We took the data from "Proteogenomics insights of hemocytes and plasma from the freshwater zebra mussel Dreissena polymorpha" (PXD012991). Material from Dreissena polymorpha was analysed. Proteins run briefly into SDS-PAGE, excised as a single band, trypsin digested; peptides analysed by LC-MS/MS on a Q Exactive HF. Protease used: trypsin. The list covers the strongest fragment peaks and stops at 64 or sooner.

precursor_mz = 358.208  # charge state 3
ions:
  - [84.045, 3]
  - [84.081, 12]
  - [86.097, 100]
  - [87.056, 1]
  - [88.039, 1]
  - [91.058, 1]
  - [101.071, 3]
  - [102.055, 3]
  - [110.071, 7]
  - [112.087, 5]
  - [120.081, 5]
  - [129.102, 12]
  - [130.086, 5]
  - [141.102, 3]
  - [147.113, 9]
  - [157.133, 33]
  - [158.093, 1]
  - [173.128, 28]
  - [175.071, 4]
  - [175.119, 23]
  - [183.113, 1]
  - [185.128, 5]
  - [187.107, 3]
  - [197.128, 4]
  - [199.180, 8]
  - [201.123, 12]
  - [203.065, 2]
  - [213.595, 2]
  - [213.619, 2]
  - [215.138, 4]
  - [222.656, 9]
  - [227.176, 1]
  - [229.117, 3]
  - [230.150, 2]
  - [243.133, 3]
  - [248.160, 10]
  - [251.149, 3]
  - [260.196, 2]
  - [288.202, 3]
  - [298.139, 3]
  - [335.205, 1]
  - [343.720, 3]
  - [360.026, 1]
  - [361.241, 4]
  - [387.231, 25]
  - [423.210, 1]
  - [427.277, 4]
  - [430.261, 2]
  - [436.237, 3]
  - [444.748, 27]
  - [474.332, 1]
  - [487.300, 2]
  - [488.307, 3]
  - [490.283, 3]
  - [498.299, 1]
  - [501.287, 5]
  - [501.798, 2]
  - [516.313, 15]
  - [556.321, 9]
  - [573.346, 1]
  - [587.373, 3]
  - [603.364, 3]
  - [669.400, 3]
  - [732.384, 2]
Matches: {"ALDSLELRR": 0.99}
Theoretical neutral mass: 1071.6037 Da; Backbone bonds with an ion: 7 of 8; Protein match: Importin subunit alpha (DPMN_044997, A0A9D4D6W7); Order taken from the database: L7-R8
Fragment annotation: 84.045 E-H2O immonium, 86.097 L/I immonium, 88.039 D immonium, 102.055 E immonium, 112.087 R-NH3 immonium, 157.133 a2, 158.093 y1-NH3, 173.128 internal SL-CO, 175.071 internal DS-CO, 175.119 y1, 183.113 internal SL-H2O, 185.128 b2, 201.123 internal SL, 203.065 internal DS, 215.138 internal LE-CO, 222.656 y3^2+, 229.117 internal LD, 243.133 internal LE, 335.205 y5-NH3^2+, 343.720 y5^2+, 387.231 y6^2+, 427.277 y3-NH3, 436.237 y7-NH3^2+, 444.748 y7^2+, 501.287 y8^2+, 556.321 y4-NH3, 573.346 y4, 669.400 y5-NH3